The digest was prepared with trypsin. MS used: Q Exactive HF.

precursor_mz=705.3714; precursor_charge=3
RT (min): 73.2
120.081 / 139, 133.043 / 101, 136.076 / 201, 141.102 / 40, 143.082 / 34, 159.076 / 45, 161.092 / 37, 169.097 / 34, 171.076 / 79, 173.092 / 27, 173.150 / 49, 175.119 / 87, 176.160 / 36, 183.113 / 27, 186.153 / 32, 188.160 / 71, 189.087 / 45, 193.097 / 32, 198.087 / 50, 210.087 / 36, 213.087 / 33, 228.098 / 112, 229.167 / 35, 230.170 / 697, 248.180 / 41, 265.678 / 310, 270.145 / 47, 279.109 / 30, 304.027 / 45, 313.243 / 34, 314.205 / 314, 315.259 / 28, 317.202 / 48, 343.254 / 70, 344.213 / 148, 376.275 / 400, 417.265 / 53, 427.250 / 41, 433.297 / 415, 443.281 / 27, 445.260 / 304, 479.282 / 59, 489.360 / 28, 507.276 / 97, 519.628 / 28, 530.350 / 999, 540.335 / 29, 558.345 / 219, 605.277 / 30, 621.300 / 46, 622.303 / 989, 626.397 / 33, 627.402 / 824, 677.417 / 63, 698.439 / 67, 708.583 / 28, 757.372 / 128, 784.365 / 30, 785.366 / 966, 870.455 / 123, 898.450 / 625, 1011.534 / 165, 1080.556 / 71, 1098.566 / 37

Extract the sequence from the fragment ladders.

The precursor is at m/z 705.3714, its charge is 3+, and its neutral mass is 2113.092 Da.

y series (read from the C-terminus; start 19.018, water plus a proton):
y1 376.275: +357.257 = K(+229.16)
y2 433.297: +57.022 = G
y3 530.350: +97.053 = P
y4 627.402: +97.052 = P
y5 698.439: +71.037 = A
Between the last y ion and the whole peptide (MH+): 1415.66 = an open gap

b series, read from the N-terminus, starting from a proton (1.007):
b1 344.213: +343.206 = N with the terminal +229.16
b2 507.276: +163.063 = Y
b3 622.303: +115.027 = D
b4 785.366: +163.063 = Y
b5 898.450: +113.084 = L/I
b6 1011.534: +113.084 = L/I
b7 1098.566: +87.032 = S

The complement of y 698.439 lies 318.10 from b 1098.566: an open gap

The steps fix [TMT6plex]-NYDYLLS[318.10 Da]APPGK[TMT6plex], where a mass stands for residues that they leave open. L = Leu or Ile.

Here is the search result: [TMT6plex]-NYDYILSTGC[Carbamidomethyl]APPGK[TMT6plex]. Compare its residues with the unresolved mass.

TGC[Carbamidomethyl] weighs 318.100, for the gap of 318.10.
Its calculated mass is 2113.092 Da, and the precursor gives 2113.092.

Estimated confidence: almost certain
Interpreted peaks: 133.043 imm C(cam); 136.076 imm Y; 141.102 AP-CO internal; 159.076 TG internal; 161.092 ST-CO internal; 169.097 AP internal; 171.076 ST-H2O internal; 189.087 ST internal; 230.170 tag ion; 265.678 y3^2; 314.205 y4^2; 344.213 b1; 376.275 y1; 433.297 y2; 479.282 a2; 507.276 b2; 530.350 y3; 605.277 b3-NH3; 622.303 b3; 627.402 y4; 698.439 y5; 757.372 a4; 785.366 b4; 870.455 a5; 898.450 b5; 1011.534 b6; 1080.556 b7-H2O; 1098.566 b7